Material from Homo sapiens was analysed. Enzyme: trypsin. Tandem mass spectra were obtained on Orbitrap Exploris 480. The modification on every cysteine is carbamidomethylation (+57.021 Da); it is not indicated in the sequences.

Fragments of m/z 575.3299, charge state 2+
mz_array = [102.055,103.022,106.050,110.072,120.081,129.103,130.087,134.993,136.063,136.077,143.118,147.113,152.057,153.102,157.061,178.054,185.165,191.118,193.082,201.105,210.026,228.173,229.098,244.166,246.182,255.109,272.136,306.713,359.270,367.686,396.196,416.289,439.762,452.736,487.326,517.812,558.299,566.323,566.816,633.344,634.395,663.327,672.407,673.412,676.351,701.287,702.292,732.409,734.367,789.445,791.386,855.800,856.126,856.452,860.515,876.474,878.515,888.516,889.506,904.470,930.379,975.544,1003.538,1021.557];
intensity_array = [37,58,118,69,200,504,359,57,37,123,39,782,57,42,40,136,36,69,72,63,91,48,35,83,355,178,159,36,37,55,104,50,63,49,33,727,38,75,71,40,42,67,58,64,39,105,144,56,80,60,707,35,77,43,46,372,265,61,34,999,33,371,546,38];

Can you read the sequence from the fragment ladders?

Precursor at m/z 575.3299 and 2+, hence neutral mass 1148.645 Da.

From a start of water plus a proton (19.018), the y ions read from the C-terminal end:
y1 147.113: +128.095 = K
y2 246.182: +99.069 = V
y3 359.270: +113.088 = L/I
y4 416.289: +57.019 = G
y5 487.326: +71.037 = A
y6 634.395: +147.069 = F
y8 878.515: +244.120 = a gap (could be F + P, or L/I + M, in either order)
The last y ion falls 271.14 short of MH+, which corresponds to a gap (could be D + R, in either order)

Starting from a proton (1.007), the b series reads from the N-terminus:
b2 272.136: +271.129 = a gap (could be D + R, in either order)
b? 663.327: +391.191 = an open gap
b? 734.367: +71.040 = A
b? 791.386: +57.019 = G
b? 904.470: +113.084 = L/I
b? 1003.538: +99.068 = V
Gap from the last b ion to MH+ - H2O: 128.10 = K

That gives [gap 271.129][gap 244.120]FAGLVK; these steps do not settle the rest. Read L as L or I.

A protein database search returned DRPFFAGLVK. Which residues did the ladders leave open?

Gap 271.129 -> DR (271.128)
Gap 244.120 -> PF (244.121)
Calculated mass 1148.634 Da; observed 1148.645 Da.

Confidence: 99%
Assigned peaks: 147.113 is y1; 246.182 is y2; 359.270 is y3; 416.289 is y4; 487.326 is y5; 244.166 is y5 2+; 634.395 is y6; 878.515 is y8; 439.762 is y8 2+; 517.812 is y9 2+; 272.136 is b2; 663.327 is b5; 734.367 is b6; 367.686 is b6 2+; 791.386 is b7; 396.196 is b7 2+; 904.470 is b8; 452.736 is b8 2+; 1003.538 is b9; 129.103 is y1-H2O; 130.087 is y1-NH3; 228.173 is y2-H2O; 255.109 is b2-NH3; 876.474 is a8; 975.544 is a9; 566.323 is p-H2O 2+; 566.816 is p-NH3 2+; 633.344 is PFFAGL internal; 120.081 is Imm-F